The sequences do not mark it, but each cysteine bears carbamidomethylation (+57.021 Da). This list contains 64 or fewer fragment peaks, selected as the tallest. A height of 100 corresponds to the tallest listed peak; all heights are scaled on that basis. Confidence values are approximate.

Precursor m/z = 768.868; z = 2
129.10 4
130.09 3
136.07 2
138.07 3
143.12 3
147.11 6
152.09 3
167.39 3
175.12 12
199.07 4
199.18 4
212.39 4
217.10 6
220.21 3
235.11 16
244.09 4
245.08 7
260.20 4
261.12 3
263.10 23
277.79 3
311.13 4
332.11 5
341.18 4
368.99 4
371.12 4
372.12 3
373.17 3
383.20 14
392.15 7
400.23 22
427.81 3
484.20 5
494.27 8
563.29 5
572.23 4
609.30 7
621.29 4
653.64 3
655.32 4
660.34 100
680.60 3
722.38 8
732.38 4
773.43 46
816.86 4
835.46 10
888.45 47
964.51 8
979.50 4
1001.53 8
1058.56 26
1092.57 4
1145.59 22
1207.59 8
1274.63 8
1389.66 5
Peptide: FDESGIDIPYPQR (firm)
Mods: none | Intensity explained: 70% | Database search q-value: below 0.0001 | Protein: MscS Mechanosensitive ion channel (Fjoh_2627, A5FGM3)
Peak assignments:
Y immonium 136.07
y1 175.12
a2 235.11
DE internal 245.08
PY internal 261.12
b2 263.10
DES internal 332.11
SGID internal 373.17
y3-NH3 383.20
b3 392.15
y3 400.23
y4 563.29
y5 660.34
y6 773.43
y7 888.45
y8 1001.53
y9 1058.56
y10 1145.59
y11 1274.63
y12 1389.66

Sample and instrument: Organism(s): Flavobacterium johnsoniae UW101. Recorded for this sample: strain: UW101; extract: SDS-PAGE gel bands, trypsin digest. Proteins were subjected to digestion with trypsin. What were the spectra measured on? Orbitrap Fusion Lumos.